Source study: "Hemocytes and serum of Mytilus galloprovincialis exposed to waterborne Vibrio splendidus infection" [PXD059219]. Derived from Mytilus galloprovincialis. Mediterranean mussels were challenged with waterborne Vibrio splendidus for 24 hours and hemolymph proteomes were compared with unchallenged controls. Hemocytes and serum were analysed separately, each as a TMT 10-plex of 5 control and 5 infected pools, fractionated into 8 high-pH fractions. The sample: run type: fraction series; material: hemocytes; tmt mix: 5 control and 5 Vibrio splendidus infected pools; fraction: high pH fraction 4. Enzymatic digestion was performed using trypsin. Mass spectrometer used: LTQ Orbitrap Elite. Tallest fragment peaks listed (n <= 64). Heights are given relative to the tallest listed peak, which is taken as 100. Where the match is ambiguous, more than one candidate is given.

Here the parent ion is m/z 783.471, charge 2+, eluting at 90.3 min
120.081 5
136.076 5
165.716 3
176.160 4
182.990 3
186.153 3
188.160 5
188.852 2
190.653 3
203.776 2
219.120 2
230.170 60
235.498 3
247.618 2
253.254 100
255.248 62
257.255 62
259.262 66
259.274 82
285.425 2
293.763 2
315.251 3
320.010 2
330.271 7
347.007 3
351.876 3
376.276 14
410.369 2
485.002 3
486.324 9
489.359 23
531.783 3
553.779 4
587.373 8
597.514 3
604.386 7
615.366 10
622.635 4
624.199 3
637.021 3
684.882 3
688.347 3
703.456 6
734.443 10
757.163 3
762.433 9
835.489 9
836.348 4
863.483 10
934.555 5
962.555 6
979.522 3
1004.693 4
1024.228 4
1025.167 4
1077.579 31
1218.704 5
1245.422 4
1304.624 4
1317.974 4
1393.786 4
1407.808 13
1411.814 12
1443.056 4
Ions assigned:
  376.276 y1+ +K[+229.1629]
  489.359 y2+ +I
  604.386 y3+ +D
  703.456 y4+ +V
  486.324 b2+ +K[+229.1629]Q
  615.366 b3+ +E
  762.433 b4+ +F
  863.483 b5+ +T
  962.555 b6+ +V
  1077.579 b7+ +D
  330.271 a1+
  587.373 a3+
  734.443 a4+
  835.489 a5+
  934.555 a6+
  120.081 imm. F
  230.170 whole tag
Putative peptide: K[+229.1629]QEFTVDIK[+229.1629] (very likely)
Calculated monoisotopic mass: 1564.9230 Da | Backbone bonds with an ion: 7 of 8 | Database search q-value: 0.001 | Protein match: Calponin-homology (CH) domain-containing protein (MGAL_10B092334B, A0A8B6CEG0) | Residues whose order the peaks leave open: K1-Q2